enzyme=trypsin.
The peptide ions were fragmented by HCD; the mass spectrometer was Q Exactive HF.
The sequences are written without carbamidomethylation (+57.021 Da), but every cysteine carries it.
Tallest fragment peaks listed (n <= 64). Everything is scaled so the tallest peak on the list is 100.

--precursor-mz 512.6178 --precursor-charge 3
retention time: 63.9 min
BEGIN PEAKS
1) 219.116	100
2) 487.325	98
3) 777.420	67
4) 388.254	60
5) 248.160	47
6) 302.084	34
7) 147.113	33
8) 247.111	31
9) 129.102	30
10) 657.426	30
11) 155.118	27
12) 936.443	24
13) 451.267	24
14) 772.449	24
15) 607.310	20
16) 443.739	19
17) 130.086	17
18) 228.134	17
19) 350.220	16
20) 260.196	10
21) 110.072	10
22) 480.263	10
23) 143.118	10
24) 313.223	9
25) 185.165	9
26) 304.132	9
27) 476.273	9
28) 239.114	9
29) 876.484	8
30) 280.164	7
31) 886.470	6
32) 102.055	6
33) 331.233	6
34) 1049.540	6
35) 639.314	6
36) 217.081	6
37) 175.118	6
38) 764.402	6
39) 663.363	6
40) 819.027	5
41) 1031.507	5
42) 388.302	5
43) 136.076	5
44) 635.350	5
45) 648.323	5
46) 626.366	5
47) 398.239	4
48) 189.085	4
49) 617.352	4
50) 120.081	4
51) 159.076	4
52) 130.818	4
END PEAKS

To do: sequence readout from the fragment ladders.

Since the precursor at m/z 512.6178 has charge 3+, its neutral mass is 1534.832 Da.

Stepping through the y ions from the C-terminus, beginning from water plus a proton (19.018):
y1 147.113: +128.095 = K
y2 260.196: +113.083 = L/I
y3 331.233: +71.037 = A
y4 388.254: +57.021 = G
y5 487.325: +99.071 = V
y7 657.426: +170.101 = a mass that would fit A + V, or G + L/I
y8 772.449: +115.023 = D
Whole peptide (MH+) minus the last y ion: 763.39 = residues left unassigned

The b series goes from the N-terminus, and its starting value is a proton (1.007):
b(n) 350.220: +349.213 = residues left unassigned
b(n) 451.267: +101.047 = T
b(n) 635.350: +184.083 = a mass that would fit P + S
b(n) 764.402: +129.052 = E
b(n) 936.443: +172.041 = a mass that would fit D + G
b(n) 1049.540: +113.097 = L/I

Joining the ladders at b 936.443 and y 657.426: 57.02 = G

Result: [349.213 Da]T[184.083 Da]EDGLVGALK, incomplete where a mass is shown. Each L may be isoleucine.

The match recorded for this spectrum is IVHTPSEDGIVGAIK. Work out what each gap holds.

349.213 Da is IVH, whose residues add up to 349.211.
184.083 Da is PS, whose residues add up to 184.085.
Total: 1534.836 Da calculated, 1534.832 Da from the precursor.

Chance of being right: 0.99
Matched peaks: 487.33 -> y5, 388.25 -> y4, 147.11 -> y1, 129.10 -> y1-H2O, 657.43 -> y7, 936.44 -> b9, 451.27 -> b4, 772.45 -> y8, 130.09 -> y1-NH3, 228.13 -> VGA internal, 350.22 -> b3, 260.20 -> y2, 110.07 -> H immonium, 313.22 -> y3-H2O, 185.17 -> a2, 239.11 -> HT internal, 102.06 -> E immonium, 331.23 -> y3, 1049.54 -> b10, 217.08 -> SE internal, 764.40 -> b7, 1031.51 -> b10-H2O, 635.35 -> b6, 189.09 -> SE-CO internal
Likely also present: M[Oxidation]VGIMLDTK (2+), giving 247.11 -> b2, 248.16 -> y2, 304.13 -> b3, 476.27 -> y4, 607.31 -> y5, 777.42 -> y7, 876.48 -> y8